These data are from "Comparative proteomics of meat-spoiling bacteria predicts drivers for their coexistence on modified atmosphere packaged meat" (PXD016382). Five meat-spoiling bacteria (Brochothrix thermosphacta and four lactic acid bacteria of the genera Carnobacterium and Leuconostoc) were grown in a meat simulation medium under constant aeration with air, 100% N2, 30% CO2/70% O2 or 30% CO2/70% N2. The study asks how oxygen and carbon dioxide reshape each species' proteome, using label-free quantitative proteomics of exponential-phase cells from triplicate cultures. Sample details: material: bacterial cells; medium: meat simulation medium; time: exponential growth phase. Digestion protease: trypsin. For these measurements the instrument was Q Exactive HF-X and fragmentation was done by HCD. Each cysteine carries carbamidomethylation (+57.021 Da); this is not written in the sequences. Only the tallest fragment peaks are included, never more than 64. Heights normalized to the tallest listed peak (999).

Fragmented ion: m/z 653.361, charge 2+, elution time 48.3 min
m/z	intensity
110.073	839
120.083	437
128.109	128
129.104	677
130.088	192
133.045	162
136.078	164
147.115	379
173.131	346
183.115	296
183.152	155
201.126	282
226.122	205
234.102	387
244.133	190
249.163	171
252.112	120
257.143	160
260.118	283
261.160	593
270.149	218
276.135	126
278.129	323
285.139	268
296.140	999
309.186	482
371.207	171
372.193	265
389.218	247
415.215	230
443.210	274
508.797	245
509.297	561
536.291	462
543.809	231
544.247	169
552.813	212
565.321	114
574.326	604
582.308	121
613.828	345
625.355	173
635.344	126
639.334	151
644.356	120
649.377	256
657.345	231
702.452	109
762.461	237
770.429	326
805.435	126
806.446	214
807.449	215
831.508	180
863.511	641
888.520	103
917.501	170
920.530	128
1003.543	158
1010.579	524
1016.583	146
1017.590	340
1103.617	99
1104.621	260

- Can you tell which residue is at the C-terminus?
  That is lysine (K).

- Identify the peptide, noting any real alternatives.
  1) GTHFTLLFQNK, firm

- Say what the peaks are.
  296.14 [b3+] | 110.07 [imm(H)] | 129.10 [y1-H2O+] | 863.51 [y7+] | 574.33 [y9++] | 261.16 [y2+] | 1010.58 [y8+] | 536.29 [y4+] | 120.08 [imm(F)] | 147.12 [y1+] | 770.43 [b7+] | 278.13 [b3-H2O+] | 443.21 [b4+] | 285.14 [internal-HF] | 372.19 [y3-NH3+] | 649.38 [y5+] | 389.22 [y3+] | 762.46 [y6+] | 657.35 [b6+] | 415.22 [a4+] | 130.09 [y1-NH3+] | 244.13 [y2-NH3+] | 371.21 [y3-H2O+] | 917.50 [b8+] | 257.14 [internal-HF-CO] | 639.33 [b6-H2O+] | 644.36 [p-H2O++] | 565.32 [y9-H2O++]

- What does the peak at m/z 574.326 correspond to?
  Ion y9++ is the peak at m/z 574.326: the last 9 residues (HFTLLFQNK), charge 2+.